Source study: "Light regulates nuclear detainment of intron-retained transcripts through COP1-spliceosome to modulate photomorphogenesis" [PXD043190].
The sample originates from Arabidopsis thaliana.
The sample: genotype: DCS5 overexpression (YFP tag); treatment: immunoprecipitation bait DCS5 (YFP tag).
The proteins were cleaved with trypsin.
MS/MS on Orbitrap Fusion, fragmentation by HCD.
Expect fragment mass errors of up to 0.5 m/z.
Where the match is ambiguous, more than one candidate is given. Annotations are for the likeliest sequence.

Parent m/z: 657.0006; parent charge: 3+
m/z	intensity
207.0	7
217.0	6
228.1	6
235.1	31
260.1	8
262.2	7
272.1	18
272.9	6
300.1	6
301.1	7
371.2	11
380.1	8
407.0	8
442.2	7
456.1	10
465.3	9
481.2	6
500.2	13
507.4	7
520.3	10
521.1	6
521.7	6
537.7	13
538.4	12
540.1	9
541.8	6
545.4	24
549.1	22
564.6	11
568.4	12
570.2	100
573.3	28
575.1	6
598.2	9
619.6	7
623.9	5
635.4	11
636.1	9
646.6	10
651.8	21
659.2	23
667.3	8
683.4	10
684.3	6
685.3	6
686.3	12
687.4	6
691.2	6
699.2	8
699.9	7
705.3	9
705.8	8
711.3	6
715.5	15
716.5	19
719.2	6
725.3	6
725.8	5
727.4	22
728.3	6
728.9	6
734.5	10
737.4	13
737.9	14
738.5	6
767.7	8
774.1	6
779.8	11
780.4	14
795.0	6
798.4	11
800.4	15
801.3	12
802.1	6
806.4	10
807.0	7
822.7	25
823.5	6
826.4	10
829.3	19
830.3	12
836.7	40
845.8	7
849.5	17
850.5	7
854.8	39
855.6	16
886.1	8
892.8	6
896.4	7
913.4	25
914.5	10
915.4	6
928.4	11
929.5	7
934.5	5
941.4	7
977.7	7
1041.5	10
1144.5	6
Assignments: 260.1 (y2); 262.2 (b3); 407.0 (y3); 520.3 (y4); 537.7 (y13(3+)); 570.2 (y14(3+)); 659.2 (b6); 683.4 (y5); 684.3 (y5 iso1); 716.5 (b13-H2O(2+) or b7); 725.3 (b13(2+)); 737.4 (y12(2+)); 780.4 (y6-H2O); 798.4 (y6); 806.4 (y13(2+)); 829.3 (b8); 830.3 (b8 iso1); 854.8 (y14(2+)); 913.4 (y7); 914.5 (y7 iso1); 928.4 (b9); 929.5 (b9 iso1); 1041.5 (y8)
Peptide candidates:
* GGFPHYGIVKDDYLM(+15.99)IK - very strong, 99%
Elemental formula: C92H137N21O25S
Cleavages seen: 12 of 16
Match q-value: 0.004
Observed mass: 1967.980 Da
Termini: one end was not made by the enzyme
Order not fixed by the main ion series: G1-F3, G7-I8, I16-K17